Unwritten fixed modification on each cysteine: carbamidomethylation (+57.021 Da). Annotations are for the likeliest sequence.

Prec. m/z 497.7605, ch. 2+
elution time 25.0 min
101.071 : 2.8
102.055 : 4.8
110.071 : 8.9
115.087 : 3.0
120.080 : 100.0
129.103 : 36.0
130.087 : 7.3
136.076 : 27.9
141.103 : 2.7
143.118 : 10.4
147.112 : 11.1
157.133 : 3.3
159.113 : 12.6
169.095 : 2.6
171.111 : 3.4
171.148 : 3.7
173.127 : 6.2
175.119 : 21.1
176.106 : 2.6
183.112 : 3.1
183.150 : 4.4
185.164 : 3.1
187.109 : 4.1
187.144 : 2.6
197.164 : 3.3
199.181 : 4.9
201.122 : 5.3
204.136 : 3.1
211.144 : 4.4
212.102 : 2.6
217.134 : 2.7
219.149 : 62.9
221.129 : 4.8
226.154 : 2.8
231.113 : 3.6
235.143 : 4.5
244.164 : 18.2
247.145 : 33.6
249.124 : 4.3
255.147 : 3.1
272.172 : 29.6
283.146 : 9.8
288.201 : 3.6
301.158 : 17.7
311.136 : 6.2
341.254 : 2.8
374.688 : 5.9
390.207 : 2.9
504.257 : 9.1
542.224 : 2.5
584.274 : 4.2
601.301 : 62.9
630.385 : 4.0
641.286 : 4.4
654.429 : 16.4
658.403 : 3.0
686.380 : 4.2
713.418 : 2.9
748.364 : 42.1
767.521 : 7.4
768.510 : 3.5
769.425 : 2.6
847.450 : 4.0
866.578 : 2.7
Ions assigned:
175.12 → y1 +R
390.21 → y3 +SQ
504.26 → y4 +N
601.30 → y5 +P
301.16 → y5^2+
748.36 → y6 +F
374.69 → y6^2+
847.45 → y7 +V
247.15 → b2 +FV
584.27 → y5-NH3
219.15 → a2
212.10 → internal PN
101.07 → imm Q
120.08 → imm F
Peptide call: FVFPNSQR
Match confidence: 99%
Modified residues: none | Elemental formula: C46H67N13O12 | Calculated mass: 993.5032 Da | Mass error: +3.2 ppm | Bond coverage: 6 of 7

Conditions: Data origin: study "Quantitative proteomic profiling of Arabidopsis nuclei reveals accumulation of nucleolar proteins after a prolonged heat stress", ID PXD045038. Biological source: Arabidopsis thaliana. Conditions of this sample: strain: Col-0; material: seedling nuclei; time: 15-day-old seedlings; medium: MS medium with 1% sucrose; extract: nuclear protein extract. Proteins were digested with trypsin. The instrument was Q Exactive Plus.